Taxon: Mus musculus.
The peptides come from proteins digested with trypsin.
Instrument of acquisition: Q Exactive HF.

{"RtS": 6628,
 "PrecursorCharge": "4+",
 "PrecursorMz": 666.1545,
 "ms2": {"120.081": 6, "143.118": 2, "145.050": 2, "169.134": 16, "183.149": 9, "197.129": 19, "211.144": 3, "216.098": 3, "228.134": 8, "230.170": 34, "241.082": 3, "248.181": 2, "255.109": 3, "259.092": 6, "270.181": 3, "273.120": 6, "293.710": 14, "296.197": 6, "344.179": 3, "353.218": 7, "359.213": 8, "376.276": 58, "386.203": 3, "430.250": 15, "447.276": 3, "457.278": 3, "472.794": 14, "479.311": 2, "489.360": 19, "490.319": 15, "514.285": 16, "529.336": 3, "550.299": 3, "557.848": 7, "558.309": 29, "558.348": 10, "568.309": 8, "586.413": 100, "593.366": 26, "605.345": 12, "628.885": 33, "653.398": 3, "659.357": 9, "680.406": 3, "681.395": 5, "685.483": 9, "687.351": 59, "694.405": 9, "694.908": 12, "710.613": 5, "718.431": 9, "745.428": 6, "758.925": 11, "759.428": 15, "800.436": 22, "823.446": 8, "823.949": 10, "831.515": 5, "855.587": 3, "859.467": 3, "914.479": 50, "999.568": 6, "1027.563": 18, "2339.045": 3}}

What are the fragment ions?
376.276 y1 +K[TMT6plex]
489.360 y2 +L
586.413 y3 +P
293.710 y3 2+
685.483 y4 +V
855.587 y6 +GL
359.213 b1 +[TMT6plex]-E
430.250 b2 +A
558.309 b3 +Q
687.351 b4 +E
800.436 b5 +L
914.479 b6 +N
1027.563 b7 +L
659.357 a4
999.568 a7
169.134 int. PV-CO
183.149 int. LP-CO
197.129 int. PV
211.144 int. LP
216.098 int. SQ
228.134 int. LN
255.109 int. GSQ-H2O
270.181 int. LVG
273.120 int. GSQ
296.197 int. PVV
353.218 int. PVVG
386.203 int. GSQL
568.309 int. PVVGSQ
230.170 cleaved tag

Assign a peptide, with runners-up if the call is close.
[TMT6plex]-EAQELNLPVVGSQLVGLVPLK[TMT6plex], 99%

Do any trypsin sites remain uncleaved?
Missed cleavages: none.

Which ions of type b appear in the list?
b1, b2, b3, b4, b5, b6 and b7.

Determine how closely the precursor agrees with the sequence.
We calculate m/z 666.1543, so the error is +0.2 ppm.

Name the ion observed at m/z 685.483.
m/z 685.483 is labelled y4, which refers to the last 4 residues (VPLK), charge 1+.